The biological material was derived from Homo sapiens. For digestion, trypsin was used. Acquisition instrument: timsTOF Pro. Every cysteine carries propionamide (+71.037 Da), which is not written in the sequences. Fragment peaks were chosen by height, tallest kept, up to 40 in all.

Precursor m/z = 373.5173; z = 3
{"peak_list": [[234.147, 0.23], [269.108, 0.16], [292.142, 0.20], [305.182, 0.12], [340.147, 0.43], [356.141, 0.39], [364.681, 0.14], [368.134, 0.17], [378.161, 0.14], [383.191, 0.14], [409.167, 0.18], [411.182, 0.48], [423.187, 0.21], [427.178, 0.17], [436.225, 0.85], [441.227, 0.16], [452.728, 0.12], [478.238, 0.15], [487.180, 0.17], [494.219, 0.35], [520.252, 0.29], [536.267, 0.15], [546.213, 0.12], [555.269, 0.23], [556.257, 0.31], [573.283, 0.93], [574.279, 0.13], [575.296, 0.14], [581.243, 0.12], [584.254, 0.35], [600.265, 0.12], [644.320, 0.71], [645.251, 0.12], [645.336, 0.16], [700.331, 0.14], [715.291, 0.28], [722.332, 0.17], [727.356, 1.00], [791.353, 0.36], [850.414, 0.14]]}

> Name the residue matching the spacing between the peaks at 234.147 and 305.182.
A residue mass of 71.037, that of alanine (A), matches the observed gap of 71.035.

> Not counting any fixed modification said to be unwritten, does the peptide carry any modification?
Yes, the following: oxidation on M4.

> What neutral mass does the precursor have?
1117.530 Da, which is the difference m/z − 1.00728 multiplied by 3.

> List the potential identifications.
VDLM[Oxidation]AHMASK
Estimated confidence: almost certain, 99%

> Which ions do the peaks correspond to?
234.147 = y2, 305.182 = y3, 436.225 = y4, 573.283 = y5, 644.320 = y6, 791.353 = y7, 452.728 = y8^2, 555.269 = y5-H2O, 556.257 = y5-NH3, 727.356 = y7-CH4SO, 340.147 = int(AHM), 356.141 = int(M[Oxidation]AH), 411.182 = int(AHMA), 427.178 = int(HMAS), 487.180 = int(M[Oxidation]AHM)

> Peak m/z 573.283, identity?
m/z 573.283: y5, the last 5 residues (HMASK), charge 1+.

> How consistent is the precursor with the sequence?
Calc. m/z 373.5159, error +3.6 ppm.